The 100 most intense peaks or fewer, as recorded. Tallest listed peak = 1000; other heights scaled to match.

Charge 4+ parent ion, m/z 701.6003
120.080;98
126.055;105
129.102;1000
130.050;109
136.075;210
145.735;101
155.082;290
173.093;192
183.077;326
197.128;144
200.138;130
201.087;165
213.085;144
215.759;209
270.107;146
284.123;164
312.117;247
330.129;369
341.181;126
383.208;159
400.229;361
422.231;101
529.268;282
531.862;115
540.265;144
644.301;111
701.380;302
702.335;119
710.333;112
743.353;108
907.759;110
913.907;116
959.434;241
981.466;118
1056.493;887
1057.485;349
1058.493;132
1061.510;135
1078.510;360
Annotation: internal-GP (155.082); a2 (173.093); b2-18 (183.077); b2 (201.087); internal-PD (213.085); internal-GPD (270.107); b3-18 (312.117); b3 (330.129); y4 (400.229); y5 (529.268); b5 (540.265); y6 (644.301); y9 (959.434); y10 (1056.493)
Suggested sequence: EAEIPPERETVGPDVKPSEVDEPAGR
Estimated probability: 90%
PTMs: none
Molecular formula: C119H191N33O45
Mass error: +1.8 ppm
Protein: Uncharacterized protein (AFUA_6G10450, Q4WMB9)
Order not shown by the fragments: E1-A2, I4-P5, P6-K16, S18-V20, P23-R26

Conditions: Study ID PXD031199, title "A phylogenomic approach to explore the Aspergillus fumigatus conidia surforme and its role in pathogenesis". Recorded for this sample: material: conidial surface peptides (trypsin shaving); medium: potato dextrose agar. Enzyme used for proteolysis: trypsin. Acquisition was done on Q Exactive HF.